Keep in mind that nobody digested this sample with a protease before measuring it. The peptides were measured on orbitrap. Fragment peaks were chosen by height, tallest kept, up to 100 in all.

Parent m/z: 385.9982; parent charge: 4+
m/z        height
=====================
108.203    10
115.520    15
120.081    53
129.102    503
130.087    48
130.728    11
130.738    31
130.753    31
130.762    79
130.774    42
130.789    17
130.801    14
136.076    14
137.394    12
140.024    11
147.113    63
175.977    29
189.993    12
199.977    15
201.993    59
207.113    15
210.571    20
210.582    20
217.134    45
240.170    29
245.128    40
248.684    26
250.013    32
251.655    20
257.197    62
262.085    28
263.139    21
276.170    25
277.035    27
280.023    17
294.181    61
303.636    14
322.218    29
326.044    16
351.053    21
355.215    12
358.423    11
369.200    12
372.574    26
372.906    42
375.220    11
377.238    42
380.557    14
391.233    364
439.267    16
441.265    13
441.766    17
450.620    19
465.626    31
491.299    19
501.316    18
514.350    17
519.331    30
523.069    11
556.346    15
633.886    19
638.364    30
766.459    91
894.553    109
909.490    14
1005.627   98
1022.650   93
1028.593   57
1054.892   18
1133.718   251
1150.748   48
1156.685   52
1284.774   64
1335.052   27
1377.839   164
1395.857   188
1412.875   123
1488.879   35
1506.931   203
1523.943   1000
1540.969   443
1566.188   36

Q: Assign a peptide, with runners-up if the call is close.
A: KKKKFSFKKPFK, probability 0.99

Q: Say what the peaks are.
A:
120.08,Imm-F
129.10,b2++
130.09,y1-NH3
147.11,y1
217.13,internal PF-CO
240.17,b2-NH3
245.13,internal PF
248.68,b4-NH3++
251.66,y4-NH3++
257.20,b2
276.17,y2-H2O
294.18,y2
322.22,b5-NH3++
391.23,y3
439.27,b7-NH3++
441.27,y7++
465.63,b11+++
491.30,internal KKFS
501.32,y4-H2O
519.33,y4
633.89,y10-H2O++
894.55,b7
1005.63,b8-NH3
1022.65,b8
1028.59,y8
1133.72,b9-NH3
1150.75,b9
1156.69,y9
1284.77,y10
1377.84,b11-NH3
1395.86,y11-NH3
1412.88,y11
1540.97,prec